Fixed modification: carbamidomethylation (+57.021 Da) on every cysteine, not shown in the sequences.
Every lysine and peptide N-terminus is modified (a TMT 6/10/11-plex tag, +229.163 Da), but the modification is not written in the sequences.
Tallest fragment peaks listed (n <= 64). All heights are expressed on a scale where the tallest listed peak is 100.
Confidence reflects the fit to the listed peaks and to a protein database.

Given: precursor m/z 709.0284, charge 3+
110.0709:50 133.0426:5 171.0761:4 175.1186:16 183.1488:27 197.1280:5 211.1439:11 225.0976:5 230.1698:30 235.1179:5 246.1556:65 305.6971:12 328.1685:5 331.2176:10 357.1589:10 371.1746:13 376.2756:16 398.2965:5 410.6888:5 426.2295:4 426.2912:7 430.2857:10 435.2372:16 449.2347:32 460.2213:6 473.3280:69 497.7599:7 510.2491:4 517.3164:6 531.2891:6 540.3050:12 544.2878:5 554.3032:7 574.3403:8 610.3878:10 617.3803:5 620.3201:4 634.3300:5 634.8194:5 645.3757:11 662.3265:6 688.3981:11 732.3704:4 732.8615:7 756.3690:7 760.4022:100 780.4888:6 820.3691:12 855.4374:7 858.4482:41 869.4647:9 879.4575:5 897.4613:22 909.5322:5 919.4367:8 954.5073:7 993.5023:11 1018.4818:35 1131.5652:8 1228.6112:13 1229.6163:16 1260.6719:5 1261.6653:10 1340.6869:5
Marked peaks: 760.40 = b6, 246.16 = y2, 110.07 = immonium H, 858.45 = y8, 1018.48 = y9, 449.23 = b7^2+, 230.17 = whole tag, 183.15 = internal-PI-CO, 897.46 = b7, 1229.62 = y11 isotope, 175.12 = y1, 1228.61 = y11, 371.17 = internal-PIC, 211.14 = internal-PI, 645.38 = b5, 331.22 = b1, 430.29 = b2, 357.16 = internal-CPV, 869.46 = a7, 574.34 = b4, 1131.57 = y10, 554.30 = b9^2+, 497.76 = b8^2+, 531.29 = y5, 662.33 = y6, 517.32 = b3, 197.13 = internal-PV, 617.38 = a5, 879.46 = b7-H2O, 235.12 = internal-HP, 328.17 = internal-PVM, 133.04 = immonium C(cam)
Putative IDs: {"TVSGADHPICPVMLGDAR": "confident, 99%"}
Molecular formula: C87[13C]4H150N25[15N]O28S2
Error: -1.2 ppm
Share of listed intensity explained: 67%
Species: Mus musculus
Order taken from the database: P11-V12, L14-D16

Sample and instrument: Species listed for the study: Homo sapiens and Mus musculus. The protease here was trypsin. Fragmentation by HCD.